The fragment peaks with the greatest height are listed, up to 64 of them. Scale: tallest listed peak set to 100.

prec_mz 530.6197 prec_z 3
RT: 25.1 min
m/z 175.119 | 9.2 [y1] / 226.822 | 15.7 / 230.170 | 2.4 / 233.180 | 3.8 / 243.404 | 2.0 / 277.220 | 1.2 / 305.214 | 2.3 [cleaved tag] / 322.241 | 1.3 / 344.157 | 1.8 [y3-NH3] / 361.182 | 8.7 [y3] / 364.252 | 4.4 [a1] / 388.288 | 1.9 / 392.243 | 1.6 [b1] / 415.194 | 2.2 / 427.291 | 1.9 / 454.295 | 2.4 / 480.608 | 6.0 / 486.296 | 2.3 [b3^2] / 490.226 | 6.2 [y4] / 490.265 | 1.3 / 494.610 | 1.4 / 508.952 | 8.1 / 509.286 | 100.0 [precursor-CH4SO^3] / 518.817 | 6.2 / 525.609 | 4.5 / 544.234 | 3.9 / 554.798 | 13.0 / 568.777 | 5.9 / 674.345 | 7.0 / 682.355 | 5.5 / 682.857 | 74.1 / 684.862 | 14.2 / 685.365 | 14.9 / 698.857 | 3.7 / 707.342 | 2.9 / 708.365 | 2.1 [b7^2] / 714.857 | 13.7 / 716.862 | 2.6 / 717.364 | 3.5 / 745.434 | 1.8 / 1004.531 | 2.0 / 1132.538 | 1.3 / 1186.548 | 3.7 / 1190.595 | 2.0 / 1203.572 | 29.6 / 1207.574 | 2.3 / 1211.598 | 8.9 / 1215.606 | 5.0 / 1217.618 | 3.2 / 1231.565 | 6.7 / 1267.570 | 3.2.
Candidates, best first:
#1 [TMTpro]-SM[Oxidation]K[TMTpro]EEGER (confidence 0.90)
Modifications: a TMTpro tag on the N-terminus, oxidation on M2 and a TMTpro tag on K3
Elemental formula: C53[13C]14H114N14[15N]4O23S
Error: -0.2 ppm
Share of listed intensity explained: 32%
From protein: Ribonuclease Y 1 (rny1, Q6MNQ3)
Protein positions: 299-306
Protein's organism: Bdellovibrio bacteriovorus
Observed mass: 1588.837 Da
Order not fixed by the main ion series: M2-K3, G6-E7

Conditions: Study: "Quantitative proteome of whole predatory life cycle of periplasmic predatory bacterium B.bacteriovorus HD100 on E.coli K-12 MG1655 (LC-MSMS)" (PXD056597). This one is from Bdellovibrio bacteriovorus HD100. Sample conditions: strain: HD100 and K-12 MG1655; material: cell pellet; genotype: wild type; medium: Ca/HEPES buffer. Cleaved with trypsin. Instrument: Orbitrap Fusion Lumos.